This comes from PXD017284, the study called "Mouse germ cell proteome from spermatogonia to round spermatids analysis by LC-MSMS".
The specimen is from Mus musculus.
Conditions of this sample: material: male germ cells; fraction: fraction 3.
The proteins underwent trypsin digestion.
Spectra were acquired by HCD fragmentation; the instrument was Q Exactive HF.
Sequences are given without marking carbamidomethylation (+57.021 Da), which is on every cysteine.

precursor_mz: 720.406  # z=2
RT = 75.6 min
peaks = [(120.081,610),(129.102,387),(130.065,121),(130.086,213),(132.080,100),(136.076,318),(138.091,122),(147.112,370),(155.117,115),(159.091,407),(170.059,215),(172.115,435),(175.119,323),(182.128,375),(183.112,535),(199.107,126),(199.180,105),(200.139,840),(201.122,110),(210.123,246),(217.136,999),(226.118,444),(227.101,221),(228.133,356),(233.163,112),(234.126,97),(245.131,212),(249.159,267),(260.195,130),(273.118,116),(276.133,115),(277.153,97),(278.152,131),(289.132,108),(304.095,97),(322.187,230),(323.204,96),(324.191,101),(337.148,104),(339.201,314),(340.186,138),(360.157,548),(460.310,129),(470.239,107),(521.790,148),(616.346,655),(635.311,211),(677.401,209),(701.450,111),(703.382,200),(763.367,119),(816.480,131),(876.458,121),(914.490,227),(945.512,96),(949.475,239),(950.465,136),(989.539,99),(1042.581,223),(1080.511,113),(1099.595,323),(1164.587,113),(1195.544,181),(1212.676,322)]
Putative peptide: QVLGPEDLQSIIK, probability 99%
Modifications: none; Theoretical neutral mass: 1438.8031 Da; Backbone bonds with an ion: 9 of 12; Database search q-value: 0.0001; Taxon: Mus musculus
Fragment assignments: 129.102 is y(1)-18, 130.086 is y(1)-17, 147.112 is y(1), 200.139 is a(2), 210.123 is b(2)-18, 228.133 is b(2), 260.195 is y(2), 323.204 is b(3)-18, 324.191 is b(3)-17, 460.310 is y(4), 521.790 is y(9)^2, 701.450 is y(6), 816.480 is y(7), 945.512 is y(8), 1042.581 is y(9), 1099.595 is y(10), 1212.676 is y(11)
Apparently also in the isolation window: MLDMGFEPQIMK/2 at m/z 720.34, with 245.131 is b(2), 278.152 is y(2), 360.157 is b(3), 616.346 is y(5), 949.475 is y(8), 1080.511 is y(9), 1195.544 is y(10)